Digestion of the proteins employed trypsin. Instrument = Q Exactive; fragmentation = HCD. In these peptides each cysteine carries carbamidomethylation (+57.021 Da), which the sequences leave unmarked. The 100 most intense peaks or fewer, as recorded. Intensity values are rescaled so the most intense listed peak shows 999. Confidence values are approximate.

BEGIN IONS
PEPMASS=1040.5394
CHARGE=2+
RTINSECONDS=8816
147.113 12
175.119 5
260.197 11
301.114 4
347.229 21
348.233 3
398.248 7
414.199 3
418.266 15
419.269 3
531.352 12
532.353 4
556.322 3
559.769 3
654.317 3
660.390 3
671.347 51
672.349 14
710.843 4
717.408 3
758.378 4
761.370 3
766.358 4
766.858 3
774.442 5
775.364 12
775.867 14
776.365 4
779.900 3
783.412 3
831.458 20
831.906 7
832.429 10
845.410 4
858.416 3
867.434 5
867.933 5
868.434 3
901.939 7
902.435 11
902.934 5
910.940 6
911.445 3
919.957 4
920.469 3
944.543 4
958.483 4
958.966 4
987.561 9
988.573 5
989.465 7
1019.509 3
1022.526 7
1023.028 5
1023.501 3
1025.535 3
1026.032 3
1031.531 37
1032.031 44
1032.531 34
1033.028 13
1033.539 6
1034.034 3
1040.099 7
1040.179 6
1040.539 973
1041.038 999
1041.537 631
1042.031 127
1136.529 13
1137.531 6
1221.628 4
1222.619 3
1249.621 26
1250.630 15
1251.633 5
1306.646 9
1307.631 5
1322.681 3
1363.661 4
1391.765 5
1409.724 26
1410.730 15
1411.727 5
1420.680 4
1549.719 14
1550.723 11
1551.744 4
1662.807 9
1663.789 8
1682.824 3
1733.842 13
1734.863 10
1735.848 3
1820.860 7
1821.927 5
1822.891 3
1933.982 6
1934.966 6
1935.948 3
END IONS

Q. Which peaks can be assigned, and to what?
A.
mz,ion
147.113,y1
260.197,y2
347.229,y3
418.266,y4
531.352,y5
660.390,y6
717.408,y7
774.442,y8
831.458,y9
944.543,y10
1322.681,y14
1409.724,y15
1682.824,y18
398.248,b4
556.322,b6
671.347,b7
758.378,b8
845.410,b9
902.435,b10
989.465,b11
1136.529,b12
1249.621,b13
1306.646,b14
1363.661,b15
1420.680,b16
710.843,b16²⁺
1549.719,b17
775.364,b17²⁺
1662.807,b18
831.906,b18²⁺
1733.842,b19
867.434,b19²⁺
1820.860,b20
910.940,b20²⁺
1933.982,b21
654.317,b7-NH3
559.769,b12-H2O²⁺
766.358,b17-H2O²⁺
858.416,b19-H2O²⁺
901.939,b20-H2O²⁺
958.483,b21-H2O²⁺
958.966,b21-NH3²⁺
1221.628,a13
1031.531,p-H2O²⁺
1040.539,p²⁺
301.114,GGGE internal
348.233,y3 isotope
419.269,y4 isotope
532.353,y5 isotope
672.349,b7 isotope
766.858,b17-H2O²⁺ isotope
775.867,b17²⁺ isotope
776.365,b17²⁺ 2nd isotope
867.933,b19²⁺ isotope
868.434,b19²⁺ 2nd isotope
911.445,b20²⁺ isotope
1032.031,p-H2O²⁺ isotope
1032.531,p-H2O²⁺ 2nd isotope
1033.028,p-H2O²⁺ 3rd isotope
1041.038,p²⁺ isotope
1041.537,p²⁺ 2nd isotope
1042.031,p²⁺ 3rd isotope
1137.531,b12 isotope
1250.630,b13 isotope
1251.633,b13 2nd isotope
1410.730,y15 isotope
1411.727,y15 2nd isotope
1550.723,b17 isotope

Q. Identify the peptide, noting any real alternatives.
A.
* RAAVSADSSGSFIGGGELASLK (99%)